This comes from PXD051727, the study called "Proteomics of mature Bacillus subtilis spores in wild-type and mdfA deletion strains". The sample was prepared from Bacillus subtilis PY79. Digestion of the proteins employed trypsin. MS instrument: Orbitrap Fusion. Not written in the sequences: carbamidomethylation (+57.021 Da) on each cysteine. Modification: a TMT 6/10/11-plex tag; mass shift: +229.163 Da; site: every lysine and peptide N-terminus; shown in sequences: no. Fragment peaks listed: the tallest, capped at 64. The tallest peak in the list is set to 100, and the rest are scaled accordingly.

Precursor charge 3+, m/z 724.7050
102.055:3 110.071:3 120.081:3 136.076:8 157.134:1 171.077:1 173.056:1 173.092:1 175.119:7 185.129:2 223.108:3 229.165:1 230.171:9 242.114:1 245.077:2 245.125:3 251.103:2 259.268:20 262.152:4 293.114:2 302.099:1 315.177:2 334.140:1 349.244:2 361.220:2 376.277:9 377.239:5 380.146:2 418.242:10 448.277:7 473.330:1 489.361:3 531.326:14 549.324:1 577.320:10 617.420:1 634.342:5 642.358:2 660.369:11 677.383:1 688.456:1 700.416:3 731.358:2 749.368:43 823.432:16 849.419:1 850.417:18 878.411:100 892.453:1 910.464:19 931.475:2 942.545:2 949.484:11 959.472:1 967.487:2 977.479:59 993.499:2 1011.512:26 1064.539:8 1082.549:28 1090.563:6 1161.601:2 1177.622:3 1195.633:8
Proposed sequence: FAEGDEVIATSYELGVSR
Estimated confidence: very high
Elemental formula: C93[13C]4H151N22[15N]O33 | Precursor mass error: -0.8 ppm | Share of listed intensity explained: 89% | Cleavages seen: 17 of 17 | Source protein: Putative quinone oxidoreductase YhfP (yhfP, O07615) | Position in protein: 81-98 | Measured neutral mass: 2171.093 Da | Residues the ladder does not order: none
Interpreted peaks:
102.055 → immonium E
120.081 → immonium F
136.076 → immonium Y
157.134 → internal IA-CO
173.056 → internal GD
173.092 → internal AT
175.119 → y1
185.129 → internal IA
223.108 → internal SY-CO
230.171 → whole tag
245.077 → internal DE
245.125 → y2-NH3
251.103 → internal SY
262.152 → y2
293.114 → internal YE
302.099 → internal EGD
349.244 → a1
361.220 → y3
377.239 → b1
380.146 → internal SYE
418.242 → y4
448.277 → b2
531.326 → y5
549.324 → a3
577.320 → b3
634.342 → b4
642.358 → y6-H2O
660.369 → y6
731.358 → b5-H2O
749.368 → b5
823.432 → y7
850.417 → a6
878.411 → b6
892.453 → y8-H2O
910.464 → y8
949.484 → a7
959.472 → b7-H2O
977.479 → b7
993.499 → y9-H2O
1011.512 → y9
1064.539 → y10-H2O
1082.549 → y10
1090.563 → b8
1161.601 → b9
1177.622 → y11-H2O
1195.633 → y11